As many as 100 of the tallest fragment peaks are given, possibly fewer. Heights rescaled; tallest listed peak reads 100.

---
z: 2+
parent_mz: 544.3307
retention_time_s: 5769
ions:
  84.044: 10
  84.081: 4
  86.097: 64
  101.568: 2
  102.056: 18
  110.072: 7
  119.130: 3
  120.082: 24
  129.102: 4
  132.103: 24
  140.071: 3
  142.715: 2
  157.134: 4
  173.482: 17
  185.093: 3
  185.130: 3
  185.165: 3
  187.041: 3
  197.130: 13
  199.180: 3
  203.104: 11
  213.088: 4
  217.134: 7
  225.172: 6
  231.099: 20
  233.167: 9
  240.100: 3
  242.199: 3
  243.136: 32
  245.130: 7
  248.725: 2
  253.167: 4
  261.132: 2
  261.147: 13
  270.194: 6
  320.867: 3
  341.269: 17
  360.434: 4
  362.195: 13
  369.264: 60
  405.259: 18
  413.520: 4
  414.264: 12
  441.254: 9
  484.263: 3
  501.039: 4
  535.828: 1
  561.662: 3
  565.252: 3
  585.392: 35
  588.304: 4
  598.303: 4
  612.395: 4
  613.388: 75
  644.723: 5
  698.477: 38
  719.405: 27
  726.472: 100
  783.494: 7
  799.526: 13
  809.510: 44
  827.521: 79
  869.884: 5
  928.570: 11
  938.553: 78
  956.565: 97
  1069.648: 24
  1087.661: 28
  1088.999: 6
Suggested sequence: RLVPFLTEL
Certainty: high, 99%
Also possible: none in contention
PTMs: none; Formula: C52H86N12O13; Bond coverage: 6 of 8; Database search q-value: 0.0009; Protein: Piezo-type mechanosensitive ion channel component 2 (PIEZO2, Q9H5I5); Location: 2339-2347; Organism: Homo sapiens; Measured neutral mass: 1086.647 Da
Identified fragments: y1 +L = 132.103, y2 +E = 261.147, y3 +T = 362.195, y6 +PFL = 719.405, b2 +RL = 270.194, b3 +V = 369.264, b5 +PF = 613.388, b6 +L = 726.472, b7 +T = 827.521, b7++ = 414.264, b8 +E = 956.565, y2-H2O = 243.136, b2-NH3 = 253.167, b7-H2O = 809.510, b7-H2O++ = 405.259, b8-H2O = 938.553, a2 = 242.199, a3 = 341.269, a5 = 585.392, a6 = 698.477, a7 = 799.526, a8 = 928.570, precursor = 1087.661, internal-VP = 197.130, internal-TE-CO = 203.104, internal-TE-H2O = 213.088, internal-PF-CO = 217.134, internal-TE = 231.099, internal-PF = 245.130, internal-PFLTE = 588.304, immonium E-H2O = 84.044, immonium L/I = 86.097, immonium E = 102.056, immonium F = 120.082

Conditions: Taxonomy: Homo sapiens. Sample conditions: run type: fraction series; strain: SK-N-MC expressing HLA-A*02:01; material: cells; health: Ewing sarcoma; treatment: untreated; extract: HLA class I peptides (bb7.2 immunoprecipitation); fraction: 4. The peptides were measured without protease digestion. Acquired on Orbitrap Fusion.